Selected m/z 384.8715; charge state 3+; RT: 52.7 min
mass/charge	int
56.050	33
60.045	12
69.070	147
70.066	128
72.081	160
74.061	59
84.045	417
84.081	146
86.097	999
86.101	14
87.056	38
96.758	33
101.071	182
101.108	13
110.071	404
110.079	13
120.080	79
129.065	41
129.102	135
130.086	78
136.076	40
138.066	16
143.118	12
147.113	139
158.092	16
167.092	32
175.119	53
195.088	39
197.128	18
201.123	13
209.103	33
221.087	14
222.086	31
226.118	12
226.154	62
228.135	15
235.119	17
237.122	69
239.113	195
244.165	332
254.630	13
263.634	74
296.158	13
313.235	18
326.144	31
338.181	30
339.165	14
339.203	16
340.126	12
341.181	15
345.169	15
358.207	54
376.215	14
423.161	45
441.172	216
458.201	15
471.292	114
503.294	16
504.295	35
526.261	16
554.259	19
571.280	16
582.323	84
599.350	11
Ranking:
1) THSDIQLNPK: 99%
Mods: none; Elemental formula: C49H81N15O17; Calculated mass: 1151.5935 Da; Precursor mass error: -0.7 ppm; Intensity explained: 77%; Bonds covered: 8 of 9; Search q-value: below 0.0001
Fragment matches: {"y(1) +K": 147.11, "y(1)++": 74.06, "y(2) +P": 244.17, "y(3) +N": 358.21, "y(4) +L": 471.29, "y(5) +Q": 599.35, "b(2) +TH": 239.11, "b(3) +S": 326.14, "b(4) +D": 441.17, "b(4)++": 221.09, "b(5) +I": 554.26, "y(1)-H2O": 129.10, "y(1)-NH3": 130.09, "y(2)-H2O": 226.15, "y(3)-NH3": 341.18, "y(5)-NH3": 582.32, "b(4)-H2O": 423.16, "a(5)": 526.26, "internal LN": 228.14, "internal HSD": 340.13, "imm. S": 60.05, "imm. P": 70.07, "imm. Q-NH3": 84.05, "imm. K-NH3": 84.08, "imm. L/I": 86.10, "imm. N": 87.06, "imm. Q": 101.07, "imm. K": 101.11, "imm. H": 110.07}

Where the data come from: Organism of origin: Trichoplax sp. H2. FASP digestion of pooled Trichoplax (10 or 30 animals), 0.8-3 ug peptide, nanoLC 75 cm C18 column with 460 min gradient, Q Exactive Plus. Recorded for this sample: material: whole animals. For digestion, trypsin was used. Fragmentation mode: HCD.